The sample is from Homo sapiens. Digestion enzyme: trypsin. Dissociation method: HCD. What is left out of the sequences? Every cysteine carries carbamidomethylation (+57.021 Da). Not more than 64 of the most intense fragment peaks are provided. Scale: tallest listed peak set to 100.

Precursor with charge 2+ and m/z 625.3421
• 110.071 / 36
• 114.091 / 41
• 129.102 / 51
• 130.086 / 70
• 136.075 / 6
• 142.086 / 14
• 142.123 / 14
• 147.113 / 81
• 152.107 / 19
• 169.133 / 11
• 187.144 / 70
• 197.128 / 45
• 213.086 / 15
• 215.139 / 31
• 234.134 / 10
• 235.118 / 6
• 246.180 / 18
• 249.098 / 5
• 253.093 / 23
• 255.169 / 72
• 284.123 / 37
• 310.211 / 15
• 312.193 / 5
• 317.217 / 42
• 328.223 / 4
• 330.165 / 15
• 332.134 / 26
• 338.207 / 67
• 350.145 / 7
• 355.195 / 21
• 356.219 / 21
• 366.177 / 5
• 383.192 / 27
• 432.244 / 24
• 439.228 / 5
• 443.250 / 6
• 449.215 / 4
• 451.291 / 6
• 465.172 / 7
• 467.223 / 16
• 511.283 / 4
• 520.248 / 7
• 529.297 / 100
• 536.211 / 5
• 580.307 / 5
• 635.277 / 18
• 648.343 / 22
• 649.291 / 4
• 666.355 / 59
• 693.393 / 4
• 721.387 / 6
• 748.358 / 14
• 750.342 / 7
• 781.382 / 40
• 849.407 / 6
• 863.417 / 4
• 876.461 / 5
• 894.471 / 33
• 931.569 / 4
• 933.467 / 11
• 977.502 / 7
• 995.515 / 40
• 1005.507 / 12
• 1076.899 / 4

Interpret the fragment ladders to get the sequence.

With m/z 625.3421 and charge 2+, the precursor has a neutral mass of 1248.670 Da.

y series, C-terminal end first, starting from the mass of water plus a proton (19.018):
y1 147.113: +128.095 = K
y2 246.180: +99.067 = V
y3 317.217: +71.037 = A
y4 432.244: +115.027 = D
y5 529.297: +97.053 = P
y6 666.355: +137.058 = H
y7 781.382: +115.027 = D
y8 894.471: +113.089 = L/I
y9 995.515: +101.044 = T
End of the y ladder to MH+: 254.16 = unidentified residues

Stepping through the b ions from the N-terminus, beginning from a proton (1.007):
b1 142.086: +141.079 = V with the terminal +42.01
b2 255.169: +113.083 = L/I
b3 356.219: +101.050 = T
b 721.387: +365.168 = unidentified residues
b 933.467: +212.080 = a gap (could be D + P, in either order)
From: last b ion; to: whole peptide (MH+ - H2O); difference: 298.20 = unidentified residues

Assigned peptide (+42.01)-VLTLDHPDAVK, theoretical mass 1248.671 Da. The mass differences alone cannot distinguish L from I.

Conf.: 99%
Peak labels: 110.07 [imm. H], 114.09 [a1], 129.10 [y1-H2O], 130.09 [y1-NH3], 142.09 [b1], 147.11 [y1], 187.14 [internal LT-CO], 197.13 [internal LT-H2O], 213.09 [internal PD], 215.14 [internal LT], 235.12 [internal HP], 246.18 [y2], 253.09 [internal DH], 255.17 [b2], 284.12 [internal PDA], 317.22 [y3], 328.22 [a3], 330.17 [internal TLD], 338.21 [b3-H2O], 350.15 [internal DHP], 356.22 [b3], 366.18 [internal LDH], 383.19 [internal PDAV], 432.24 [y4], 439.23 [y8-NH3++], 443.25 [internal LTLD], 451.29 [b4-H2O], 465.17 [internal DHPD], 467.22 [internal TLDH], 511.28 [y5-H2O], 529.30 [y5], 648.34 [y6-H2O], 666.36 [y6], 693.39 [a6], 721.39 [b6], 781.38 [y7], 876.46 [y8-H2O], 894.47 [y8], 933.47 [b8], 977.50 [y9-H2O], 995.52 [y9]